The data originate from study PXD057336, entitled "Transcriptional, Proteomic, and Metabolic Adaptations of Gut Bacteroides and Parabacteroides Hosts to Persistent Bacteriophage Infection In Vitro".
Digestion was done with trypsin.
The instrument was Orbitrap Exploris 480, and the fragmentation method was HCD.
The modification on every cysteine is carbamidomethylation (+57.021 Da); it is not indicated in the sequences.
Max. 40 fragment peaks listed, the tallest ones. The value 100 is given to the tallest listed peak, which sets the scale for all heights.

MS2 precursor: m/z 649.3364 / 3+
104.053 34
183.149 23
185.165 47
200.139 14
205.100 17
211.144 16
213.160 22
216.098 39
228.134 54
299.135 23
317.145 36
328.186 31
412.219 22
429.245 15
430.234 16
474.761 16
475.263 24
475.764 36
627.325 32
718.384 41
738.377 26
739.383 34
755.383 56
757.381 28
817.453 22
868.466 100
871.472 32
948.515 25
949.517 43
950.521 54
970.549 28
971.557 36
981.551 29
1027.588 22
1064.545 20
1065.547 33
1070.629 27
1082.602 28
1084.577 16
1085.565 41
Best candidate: EGDYVAVGQPLVSITQNR
Est. probability: 60%
Neutral mass: 1944.987 Da
Peak identities:
718.384 → y6
817.453 → y7
871.472 → y16-H2O 2+
1027.588 → y9
Further peaks fit a co-eluting peptide: TNTILQSAFFR (2+), giving b2 216.098, b3 317.145, y5 627.325, y6 755.383, y7 868.466, y8 981.551, y9 1082.602